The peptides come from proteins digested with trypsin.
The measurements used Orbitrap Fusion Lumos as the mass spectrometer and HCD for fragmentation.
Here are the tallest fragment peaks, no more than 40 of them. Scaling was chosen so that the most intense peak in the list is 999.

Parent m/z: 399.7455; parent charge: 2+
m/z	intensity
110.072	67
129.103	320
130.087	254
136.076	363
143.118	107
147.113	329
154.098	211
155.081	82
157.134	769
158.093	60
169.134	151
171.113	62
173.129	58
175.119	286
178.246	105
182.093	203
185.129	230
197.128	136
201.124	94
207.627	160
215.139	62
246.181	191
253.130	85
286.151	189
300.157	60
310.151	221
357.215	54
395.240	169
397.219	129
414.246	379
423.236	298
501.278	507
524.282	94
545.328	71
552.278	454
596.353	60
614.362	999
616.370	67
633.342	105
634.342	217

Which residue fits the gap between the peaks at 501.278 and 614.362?
The separation is 113.084, consistent with leucine or isoleucine (L/I) at residue mass 113.084.

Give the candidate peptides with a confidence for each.
AILSPAAR - near certain

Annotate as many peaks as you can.
614.362 y6+
157.134 a2+
501.278 y5+
414.246 y4+
175.119 y1+
185.129 b2+
207.627 y4++
397.219 y4-NH3+
201.124 int. LS
158.093 y1-NH3+
596.353 y6-H2O+
173.129 int. LS-CO

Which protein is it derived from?
L-seryl-tRNA(Sec) selenium transferase (selA, Q2RFK3), residues 95 to 102 (not unique: other genes encoding it, 1).

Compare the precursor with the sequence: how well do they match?
Using the theoretical m/z of 399.7452, one obtains an error of +0.6 ppm.

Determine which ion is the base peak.
m/z 614.362 is y6+: the last 6 residues (LSPAAR), charge 1+.

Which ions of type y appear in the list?
y1, y4, y5 and y6.